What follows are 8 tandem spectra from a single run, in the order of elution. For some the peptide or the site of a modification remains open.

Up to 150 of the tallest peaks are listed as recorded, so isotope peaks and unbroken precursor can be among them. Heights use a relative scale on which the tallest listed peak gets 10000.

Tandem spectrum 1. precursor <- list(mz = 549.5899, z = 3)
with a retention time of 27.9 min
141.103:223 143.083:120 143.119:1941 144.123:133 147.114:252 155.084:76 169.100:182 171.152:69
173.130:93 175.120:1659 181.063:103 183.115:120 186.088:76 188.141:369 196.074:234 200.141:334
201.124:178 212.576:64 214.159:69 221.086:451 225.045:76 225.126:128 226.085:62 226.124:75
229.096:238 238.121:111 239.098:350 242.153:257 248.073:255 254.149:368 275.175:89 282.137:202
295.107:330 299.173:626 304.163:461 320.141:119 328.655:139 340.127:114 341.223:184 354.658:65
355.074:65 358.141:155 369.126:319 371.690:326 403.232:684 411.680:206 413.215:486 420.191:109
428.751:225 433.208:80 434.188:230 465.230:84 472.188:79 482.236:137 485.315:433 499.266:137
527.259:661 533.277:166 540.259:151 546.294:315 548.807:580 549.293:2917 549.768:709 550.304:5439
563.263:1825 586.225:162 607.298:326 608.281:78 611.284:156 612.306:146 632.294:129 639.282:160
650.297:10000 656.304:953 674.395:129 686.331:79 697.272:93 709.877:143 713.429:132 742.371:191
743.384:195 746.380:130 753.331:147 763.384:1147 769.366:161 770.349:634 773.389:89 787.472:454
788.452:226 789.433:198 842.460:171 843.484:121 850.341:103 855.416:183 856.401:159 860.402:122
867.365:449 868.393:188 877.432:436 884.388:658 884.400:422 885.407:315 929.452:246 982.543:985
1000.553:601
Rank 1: [Carbamidomethyl]-LQNNENNISC[Carbamidomethyl]VER [moderate]
Assignments: a1 143.119, a1 13C 144.123, int IS-CO 173.130, y1 175.120, int IS-H2O 183.115, int IS 201.124, int NN 229.096, int SC[Carbamidomethyl] 248.073, y4++ 282.137, b2 299.173, y2 304.163, y3 403.232, b3 413.215, a4 499.266, b4 527.259, y4 563.263, b5-NH3 639.282, y5 650.297, b5 656.304, y6 763.384, b6 770.349, a7 856.401, y7-NH3 860.402, b7-NH3 867.365, y7 877.432, b7 884.388

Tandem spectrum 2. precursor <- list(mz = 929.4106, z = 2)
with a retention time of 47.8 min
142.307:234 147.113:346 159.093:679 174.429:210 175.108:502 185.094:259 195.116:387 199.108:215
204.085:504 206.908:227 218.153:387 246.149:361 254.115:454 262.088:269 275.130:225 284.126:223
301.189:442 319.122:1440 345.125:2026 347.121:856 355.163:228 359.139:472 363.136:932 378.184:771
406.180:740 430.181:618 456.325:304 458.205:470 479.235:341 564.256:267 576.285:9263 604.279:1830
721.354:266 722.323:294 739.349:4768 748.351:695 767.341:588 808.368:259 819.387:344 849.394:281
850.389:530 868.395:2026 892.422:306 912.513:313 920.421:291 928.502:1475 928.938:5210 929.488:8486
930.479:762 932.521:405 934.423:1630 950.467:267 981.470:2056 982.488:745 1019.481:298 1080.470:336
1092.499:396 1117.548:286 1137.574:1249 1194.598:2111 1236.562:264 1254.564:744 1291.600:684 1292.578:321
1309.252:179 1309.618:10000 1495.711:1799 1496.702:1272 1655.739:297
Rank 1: TTC[Carbamidomethyl]WDGK[Formyl]LEYPTC[Carbamidomethyl]AK [strong]
Modified residues: carbamidomethylation on C3, formylation on K7 and carbamidomethylation on C13
Precursor mass error: -0.4 ppm
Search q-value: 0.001
Order not shown by the fragments: none
Assignments: y1 147.113, Imm-W 159.093, a2 175.108, b2-H2O 185.094, int PT 199.108, y2 218.153, int TC[Carbamidomethyl] 262.088, int C[Carbamidomethyl]W-CO 319.122, b3-H2O 345.125, int C[Carbamidomethyl]W 347.121, int WDG 359.139, b3 363.136, y3 378.184, b7-H2O++ 430.181, y4 479.235, y5 576.285, y6-H2O 721.354, y6-NH3 722.323, y6 739.349, y12++ 748.351, y7-H2O 850.389, y7 868.395, precursor-H2O++ 920.421, y8 981.470, y9 1137.574, y10 1194.598, y11-H2O 1291.600, y11-NH3 1292.578, y11 1309.618, y12 1495.711, y12 13C 1496.702, y13 1655.739

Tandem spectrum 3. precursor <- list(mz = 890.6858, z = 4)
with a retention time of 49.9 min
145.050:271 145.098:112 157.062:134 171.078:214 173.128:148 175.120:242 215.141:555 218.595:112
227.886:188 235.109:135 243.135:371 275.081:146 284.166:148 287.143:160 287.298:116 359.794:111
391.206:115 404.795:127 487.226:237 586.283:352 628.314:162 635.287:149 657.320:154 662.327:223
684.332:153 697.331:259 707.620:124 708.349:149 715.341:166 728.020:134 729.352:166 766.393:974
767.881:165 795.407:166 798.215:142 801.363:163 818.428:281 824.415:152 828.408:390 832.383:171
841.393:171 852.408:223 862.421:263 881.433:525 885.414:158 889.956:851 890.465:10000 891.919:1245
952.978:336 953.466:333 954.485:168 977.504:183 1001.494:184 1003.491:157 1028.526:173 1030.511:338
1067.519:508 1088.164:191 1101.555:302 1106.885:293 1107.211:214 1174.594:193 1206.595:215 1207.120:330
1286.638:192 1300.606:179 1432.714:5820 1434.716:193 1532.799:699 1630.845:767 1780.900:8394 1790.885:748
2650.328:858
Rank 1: IEPSSSQVAEGQTLDLNC[Carbamidomethyl]VVPGQSHAQVTWH[Carbamidomethyl]K [very weak]; else IEPSSSQVAEGQTLDLNC[Carbamidomethyl]VVPGQSH[Carbamidomethyl]AQVTWHK [very weak]
Assignments (top candidate): a2 215.141, b2 243.135, int PSSSQV 586.283, y4 628.314, y12-NH3++ 708.349, b7 729.352, y13++ 766.393, b8 828.408, y31++++ 862.421, b9-H2O 881.433, y16++ 952.978, b11-H2O 1067.519, y12 1432.714, y14 1630.845, y15 1790.885

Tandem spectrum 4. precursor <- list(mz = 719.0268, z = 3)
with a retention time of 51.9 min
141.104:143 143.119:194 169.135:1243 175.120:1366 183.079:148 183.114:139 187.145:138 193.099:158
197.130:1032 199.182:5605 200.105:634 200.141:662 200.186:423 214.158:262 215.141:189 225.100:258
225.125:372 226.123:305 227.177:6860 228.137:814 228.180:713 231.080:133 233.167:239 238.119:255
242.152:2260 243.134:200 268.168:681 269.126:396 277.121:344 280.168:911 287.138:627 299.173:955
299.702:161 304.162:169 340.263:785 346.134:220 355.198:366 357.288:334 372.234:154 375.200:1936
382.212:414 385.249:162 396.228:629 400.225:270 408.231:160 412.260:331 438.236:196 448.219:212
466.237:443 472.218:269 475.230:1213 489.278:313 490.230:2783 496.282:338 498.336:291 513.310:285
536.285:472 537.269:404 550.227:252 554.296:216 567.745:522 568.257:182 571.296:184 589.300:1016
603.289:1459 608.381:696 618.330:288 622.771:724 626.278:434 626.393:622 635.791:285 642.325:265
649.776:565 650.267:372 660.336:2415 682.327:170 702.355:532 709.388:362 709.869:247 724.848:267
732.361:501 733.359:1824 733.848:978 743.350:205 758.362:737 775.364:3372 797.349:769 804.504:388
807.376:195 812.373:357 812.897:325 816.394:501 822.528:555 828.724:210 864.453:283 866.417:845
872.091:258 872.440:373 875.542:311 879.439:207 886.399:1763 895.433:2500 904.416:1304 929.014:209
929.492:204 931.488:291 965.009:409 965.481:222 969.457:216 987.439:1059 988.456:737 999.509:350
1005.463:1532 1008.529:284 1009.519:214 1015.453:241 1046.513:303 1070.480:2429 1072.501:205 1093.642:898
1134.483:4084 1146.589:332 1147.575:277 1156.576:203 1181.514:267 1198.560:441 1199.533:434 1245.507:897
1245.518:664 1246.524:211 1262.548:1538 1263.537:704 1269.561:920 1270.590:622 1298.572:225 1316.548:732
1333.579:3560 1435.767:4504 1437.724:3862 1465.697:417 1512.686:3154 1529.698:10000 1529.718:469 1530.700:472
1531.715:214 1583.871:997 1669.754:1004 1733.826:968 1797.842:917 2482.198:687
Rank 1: no reliable match

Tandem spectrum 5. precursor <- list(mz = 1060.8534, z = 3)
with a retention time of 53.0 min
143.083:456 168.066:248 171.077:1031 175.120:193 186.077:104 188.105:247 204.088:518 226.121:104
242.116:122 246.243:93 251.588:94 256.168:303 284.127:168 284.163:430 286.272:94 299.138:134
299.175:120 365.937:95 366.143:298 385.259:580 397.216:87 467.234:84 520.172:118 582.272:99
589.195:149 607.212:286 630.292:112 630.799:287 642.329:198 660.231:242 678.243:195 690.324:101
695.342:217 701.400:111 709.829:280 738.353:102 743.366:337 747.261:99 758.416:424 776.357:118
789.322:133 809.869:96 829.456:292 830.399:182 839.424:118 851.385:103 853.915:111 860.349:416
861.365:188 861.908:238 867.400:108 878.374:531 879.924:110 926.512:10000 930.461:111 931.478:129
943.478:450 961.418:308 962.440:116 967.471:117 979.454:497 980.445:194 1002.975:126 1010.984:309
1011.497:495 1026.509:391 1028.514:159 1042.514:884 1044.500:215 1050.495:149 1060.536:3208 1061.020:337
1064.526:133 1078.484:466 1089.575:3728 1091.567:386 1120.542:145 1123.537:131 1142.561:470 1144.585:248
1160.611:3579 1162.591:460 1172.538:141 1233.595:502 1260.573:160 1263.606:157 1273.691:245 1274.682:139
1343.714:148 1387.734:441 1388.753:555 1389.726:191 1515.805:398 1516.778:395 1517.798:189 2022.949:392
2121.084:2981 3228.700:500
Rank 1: ASN[Deamidated]GM[Oxidation]EASITVTVTGTQGANLAYPAGSTQPIR [strong]
Modified residues: deamidation on N3 and oxidation on M5
Precursor mass error: -0.7 ppm
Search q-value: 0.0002
Order not shown by the fragments: A1-E6, S8-V11, T12-Q17, G18-A19, S27-Q29, P30-I31
Assignments: y1 175.120, int QP 226.121, y5-NH3++ 299.175, y3 385.259, b6-H2O 589.195, b6 607.212, b7-H2O 660.231, b7 678.243, y6 701.400, b8-H2O 747.261, y7 758.416, y8 829.456, b9-H2O 860.349, y9 926.512, y19-NH3++ 943.478, b11 1078.484, y10 1089.575, y11 1160.611, b13-H2O 1260.573, y12 1273.691, y27-NH3++ 1343.714, y13 1387.734, y15 1515.805

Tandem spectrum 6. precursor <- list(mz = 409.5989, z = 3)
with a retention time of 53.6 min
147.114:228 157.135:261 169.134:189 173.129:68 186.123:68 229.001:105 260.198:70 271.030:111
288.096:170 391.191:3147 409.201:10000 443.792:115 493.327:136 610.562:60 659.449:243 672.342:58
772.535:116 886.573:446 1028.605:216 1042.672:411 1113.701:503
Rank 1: IAGVNIK[Carbamidomethyl]TLLK [moderate]
Assignments: y1 147.114, a2 157.135, y2 260.198, y7++ 443.792, y8++ 493.327, y5 659.449, y6 772.535, y7 886.573, y9 1042.672, y10 1113.701

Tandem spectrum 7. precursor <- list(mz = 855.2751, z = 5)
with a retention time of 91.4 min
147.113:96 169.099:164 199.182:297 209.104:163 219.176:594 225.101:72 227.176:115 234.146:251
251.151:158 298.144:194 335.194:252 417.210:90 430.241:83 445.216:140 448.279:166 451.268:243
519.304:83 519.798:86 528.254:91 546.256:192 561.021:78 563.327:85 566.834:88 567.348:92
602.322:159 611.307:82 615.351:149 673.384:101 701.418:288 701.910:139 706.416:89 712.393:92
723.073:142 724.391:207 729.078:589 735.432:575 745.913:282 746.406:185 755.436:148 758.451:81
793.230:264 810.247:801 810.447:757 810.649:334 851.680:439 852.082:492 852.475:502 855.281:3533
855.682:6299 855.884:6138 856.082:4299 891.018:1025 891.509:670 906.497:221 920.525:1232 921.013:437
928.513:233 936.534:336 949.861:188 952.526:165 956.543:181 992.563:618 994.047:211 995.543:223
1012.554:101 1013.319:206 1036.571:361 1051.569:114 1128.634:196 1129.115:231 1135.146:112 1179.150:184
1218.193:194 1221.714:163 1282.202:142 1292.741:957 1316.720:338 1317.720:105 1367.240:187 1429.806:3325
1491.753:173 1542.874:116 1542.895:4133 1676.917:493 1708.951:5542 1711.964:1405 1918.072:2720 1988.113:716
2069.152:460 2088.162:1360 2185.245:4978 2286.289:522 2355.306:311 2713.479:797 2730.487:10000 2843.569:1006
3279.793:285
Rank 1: no confident match

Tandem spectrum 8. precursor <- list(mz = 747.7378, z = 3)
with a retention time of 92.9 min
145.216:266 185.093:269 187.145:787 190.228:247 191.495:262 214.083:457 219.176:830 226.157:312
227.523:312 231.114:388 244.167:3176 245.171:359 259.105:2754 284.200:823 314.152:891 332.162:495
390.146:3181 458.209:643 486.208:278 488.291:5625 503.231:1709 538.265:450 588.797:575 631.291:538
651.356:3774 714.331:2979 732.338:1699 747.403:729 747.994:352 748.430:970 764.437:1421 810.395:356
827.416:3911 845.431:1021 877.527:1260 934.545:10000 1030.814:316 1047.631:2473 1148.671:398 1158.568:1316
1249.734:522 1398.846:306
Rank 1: [Carbamidomethyl]-SNMIQTIFTTIGLLYPFPK [moderate]
Assignments: y2-H2O 226.157, a2 231.114, y2 244.167, y2 13C 245.171, b2 259.105, int IGL 284.200, b3 390.146, b4-NH3 486.208, y4 488.291, b4 503.231, b5 631.291, y5 651.356, b6-H2O 714.331, b6 732.338, y6 764.437, b7-H2O 827.416, b7 845.431, y7 877.527, y8 934.545, y9 1047.631, y10 1148.671, y11 1249.734

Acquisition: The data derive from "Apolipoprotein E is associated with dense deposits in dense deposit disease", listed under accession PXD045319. The sample was prepared from Homo sapiens. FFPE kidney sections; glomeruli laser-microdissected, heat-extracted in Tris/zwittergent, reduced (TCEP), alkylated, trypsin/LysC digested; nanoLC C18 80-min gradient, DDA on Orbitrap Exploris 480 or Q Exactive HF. Sample conditions: material: laser-microdissected glomeruli (FFPE kidney biopsy); clinical group: C3 glomerulonephritis. The protein sample was treated with trypsin for digestion.